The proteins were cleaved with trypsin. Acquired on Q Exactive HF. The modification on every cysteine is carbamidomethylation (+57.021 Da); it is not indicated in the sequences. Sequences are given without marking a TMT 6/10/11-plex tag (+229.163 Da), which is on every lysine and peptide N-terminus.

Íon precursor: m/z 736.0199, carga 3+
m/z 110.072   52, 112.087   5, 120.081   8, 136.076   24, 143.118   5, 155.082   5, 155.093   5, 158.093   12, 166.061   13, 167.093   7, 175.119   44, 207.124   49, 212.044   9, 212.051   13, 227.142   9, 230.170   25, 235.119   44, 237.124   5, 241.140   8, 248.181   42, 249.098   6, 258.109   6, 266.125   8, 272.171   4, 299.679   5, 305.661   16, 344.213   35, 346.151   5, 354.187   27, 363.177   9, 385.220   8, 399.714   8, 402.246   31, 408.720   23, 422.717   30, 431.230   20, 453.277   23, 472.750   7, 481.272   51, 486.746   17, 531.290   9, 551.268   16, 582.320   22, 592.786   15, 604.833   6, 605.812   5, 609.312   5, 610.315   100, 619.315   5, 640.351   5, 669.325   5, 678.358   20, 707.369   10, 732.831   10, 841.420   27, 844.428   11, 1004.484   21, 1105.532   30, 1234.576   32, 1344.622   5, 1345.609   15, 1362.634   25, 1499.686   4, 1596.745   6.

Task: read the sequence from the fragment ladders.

Taking the precursor at m/z 736.0199 with its charge of 3+, we get a neutral mass of 2205.038 Da.

Here is the y series, read from the C-terminus and starting from water plus a proton (19.018):
y1 175.119: +156.101 = R
y? 402.246: +227.127 = a gap consistent with A + R, or L/I + N, or Q + V
y? 531.290: +129.044 = E
y? 678.358: +147.068 = F
y? 841.420: +163.062 = Y
y? 1004.484: +163.064 = Y
y? 1105.532: +101.048 = T
y? 1234.576: +129.044 = E
y? 1362.634: +128.058 = Q
y? 1499.686: +137.052 = H
y? 1596.745: +97.059 = P
Mass difference, last y ion to MH+: 609.30 = a stretch of undetermined residues

Beginning at a proton (1.007), read the b ions from the N-terminus:
b1 344.213: +343.206 = N with the terminal +229.16
b2 481.272: +137.059 = H
b3 610.315: +129.043 = E
b4 707.369: +97.054 = P
b5 844.428: +137.059 = H

These steps get as far as NHEPHQETYYFE[gap 227.127]R, leaving the gaps open.

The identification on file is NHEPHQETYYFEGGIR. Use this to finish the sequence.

GGI weighs 227.127, for the gap of 227.127.
Its calculated mass is 2205.044 Da, and the precursor gives 2205.038.

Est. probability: 0.99
Labelled peaks:
  110.072 Imm-H
  112.087 Imm-R-NH3
  120.081 Imm-F
  136.076 Imm-Y
  158.093 y1-NH3
  175.119 y1
  207.124 internal PH-CO
  230.170 tag ion
  235.119 internal PH
  241.140 b2(2+)
  258.109 internal QE
  266.125 internal HQ
  305.661 b3(2+)
  344.213 b1
  354.187 b4(2+)
  363.177 internal PHQ
  385.220 y4-NH3
  402.246 y4
  422.717 b5(2+)
  453.277 a2
  481.272 b2
  486.746 b6(2+)
  531.290 y5
  551.268 b7(2+)
  582.320 a3
  592.786 b8-H2O(2+)
  610.315 b3
  678.358 y6
  707.369 b4
  841.420 y7
  844.428 b5
  1004.484 y8
  1105.532 y9
  1234.576 y10
  1344.622 y11-H2O
  1345.609 y11-NH3
  1362.634 y11
  1499.686 y12
  1596.745 y13